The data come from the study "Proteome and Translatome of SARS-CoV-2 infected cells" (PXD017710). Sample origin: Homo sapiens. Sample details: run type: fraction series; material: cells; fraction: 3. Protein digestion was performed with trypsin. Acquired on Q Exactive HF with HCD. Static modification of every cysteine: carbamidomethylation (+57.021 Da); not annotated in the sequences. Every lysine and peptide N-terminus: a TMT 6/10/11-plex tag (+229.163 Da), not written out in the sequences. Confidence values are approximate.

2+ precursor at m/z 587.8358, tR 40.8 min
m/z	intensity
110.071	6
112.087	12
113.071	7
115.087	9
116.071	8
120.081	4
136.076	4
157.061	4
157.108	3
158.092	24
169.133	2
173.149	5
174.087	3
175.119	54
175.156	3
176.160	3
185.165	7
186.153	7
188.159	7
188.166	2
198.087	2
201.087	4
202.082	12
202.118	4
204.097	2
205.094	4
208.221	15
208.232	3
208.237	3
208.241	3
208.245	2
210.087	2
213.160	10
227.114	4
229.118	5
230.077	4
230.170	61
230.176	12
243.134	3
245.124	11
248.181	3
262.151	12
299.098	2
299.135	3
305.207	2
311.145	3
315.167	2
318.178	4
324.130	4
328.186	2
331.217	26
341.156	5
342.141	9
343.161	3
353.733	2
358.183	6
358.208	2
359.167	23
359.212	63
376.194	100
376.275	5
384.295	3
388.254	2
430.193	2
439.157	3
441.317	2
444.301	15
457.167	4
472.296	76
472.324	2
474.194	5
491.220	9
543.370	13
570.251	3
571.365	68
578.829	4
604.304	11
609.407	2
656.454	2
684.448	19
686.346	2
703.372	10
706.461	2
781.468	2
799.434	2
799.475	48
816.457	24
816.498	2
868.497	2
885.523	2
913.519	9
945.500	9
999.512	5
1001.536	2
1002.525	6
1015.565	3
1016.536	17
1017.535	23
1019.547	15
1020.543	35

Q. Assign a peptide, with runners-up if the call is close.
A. ELVLDNSR, 99%

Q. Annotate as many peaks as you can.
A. immonium R-NH3 at 112.087, y1-H2O+ at 157.108, y1-NH3+ at 158.092, internal NS-CO at 174.087, y1+ at 175.119, internal LV-CO at 185.165, internal NS at 202.082, internal LV at 213.160, internal LD at 229.118, internal DN at 230.077, cleaved tag at 230.170, y2-NH3+ at 245.124, y2+ at 262.151, internal VLD at 328.186, a1+ at 331.217, internal LDN at 343.161, y3-H2O+ at 358.183, y3-NH3+ at 359.167, b1+ at 359.212, y3+ at 376.194, internal LDNS at 430.193, a2+ at 444.301, b2+ at 472.296, y4-NH3+ at 474.194, y4+ at 491.220, a3+ at 543.370, b3+ at 571.365, precursor-H2O++ at 578.829, y5+ at 604.304, a4+ at 656.454, b4+ at 684.448, y6-NH3+ at 686.346, y6+ at 703.372, b5-H2O+ at 781.468, y7-NH3+ at 799.434, b5+ at 799.475, y7+ at 816.457, a6+ at 885.523, b6+ at 913.519